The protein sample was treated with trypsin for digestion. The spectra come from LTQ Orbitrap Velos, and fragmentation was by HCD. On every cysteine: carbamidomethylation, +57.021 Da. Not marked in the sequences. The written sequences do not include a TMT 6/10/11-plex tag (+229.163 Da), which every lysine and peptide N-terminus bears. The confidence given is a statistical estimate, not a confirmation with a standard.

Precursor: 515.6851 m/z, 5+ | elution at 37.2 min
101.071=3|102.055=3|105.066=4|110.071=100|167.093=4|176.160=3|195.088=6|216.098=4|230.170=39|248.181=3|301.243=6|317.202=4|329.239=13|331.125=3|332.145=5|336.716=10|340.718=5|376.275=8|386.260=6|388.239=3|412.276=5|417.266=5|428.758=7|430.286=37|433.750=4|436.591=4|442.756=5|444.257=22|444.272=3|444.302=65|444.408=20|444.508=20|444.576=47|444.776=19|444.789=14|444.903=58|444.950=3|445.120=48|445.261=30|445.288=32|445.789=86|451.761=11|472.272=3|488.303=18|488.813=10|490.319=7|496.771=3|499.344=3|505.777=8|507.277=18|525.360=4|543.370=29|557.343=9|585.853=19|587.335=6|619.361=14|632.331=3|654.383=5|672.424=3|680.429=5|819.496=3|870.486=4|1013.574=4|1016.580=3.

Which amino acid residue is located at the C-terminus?
Lysine (K)

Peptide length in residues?
16 amino acid residues.

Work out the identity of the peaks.
101.07	immonium Q
102.06	immonium E
110.07	immonium H
230.17	intact tag
301.24	a1
329.24	b1
331.13	internal SQD
332.15	internal HGH
340.72	b4++
376.28	y1
412.28	b2-H2O
430.29	b2
436.59	y7+++
488.81	y4++
490.32	y2
496.77	b7-H2O++
505.78	b7++
525.36	b3-H2O
543.37	b3
557.34	y5++
585.85	y6++
619.36	y3
632.33	y12+++
654.38	y7++
680.43	b4

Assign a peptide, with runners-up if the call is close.
VTIHSQDQEHGHKENK [0.99]

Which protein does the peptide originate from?
Semenogelin-2 (SEMG2, Q02383), residues 330 to 345.

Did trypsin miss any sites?
1, C-terminal to K13.

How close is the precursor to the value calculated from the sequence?
Against the calculated m/z of 515.6857, the error is -1.1 ppm.